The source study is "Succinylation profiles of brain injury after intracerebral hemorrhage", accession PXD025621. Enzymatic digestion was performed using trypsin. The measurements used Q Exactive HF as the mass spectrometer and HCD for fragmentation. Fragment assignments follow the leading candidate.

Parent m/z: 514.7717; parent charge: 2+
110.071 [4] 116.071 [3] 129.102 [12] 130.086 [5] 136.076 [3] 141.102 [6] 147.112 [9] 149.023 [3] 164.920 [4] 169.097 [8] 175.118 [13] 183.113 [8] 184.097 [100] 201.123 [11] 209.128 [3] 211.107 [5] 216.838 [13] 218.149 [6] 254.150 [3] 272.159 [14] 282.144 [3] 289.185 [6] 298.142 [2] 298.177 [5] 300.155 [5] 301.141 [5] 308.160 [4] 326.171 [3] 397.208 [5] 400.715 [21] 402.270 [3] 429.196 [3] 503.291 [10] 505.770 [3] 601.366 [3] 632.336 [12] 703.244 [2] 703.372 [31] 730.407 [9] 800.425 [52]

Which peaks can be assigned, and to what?
y1 +R	175.118
y4 +TNL	503.291
y5 +E	632.336
y6 +A	703.372
y7 +P	800.425
y7^2	400.715
b2 +K(+100.02)P	326.171
b3 +A	397.208
b2-H2O	308.160
a1	201.123
a2	298.177
precursor-H2O^2	505.770
int PA-CO	141.102
int PA	169.097
int PAE	298.142

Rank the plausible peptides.
1. K(+100.02)PAETNLR: secure

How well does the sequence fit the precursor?
That is an error of -0.9 ppm, since the calculated m/z is 514.7722.

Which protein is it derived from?
Glutamine synthetase (Glul, P15105), residues 107 to 114; number of other genes with the same peptide: 2.

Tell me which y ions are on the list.
y1, y4, y5, y6 and y7.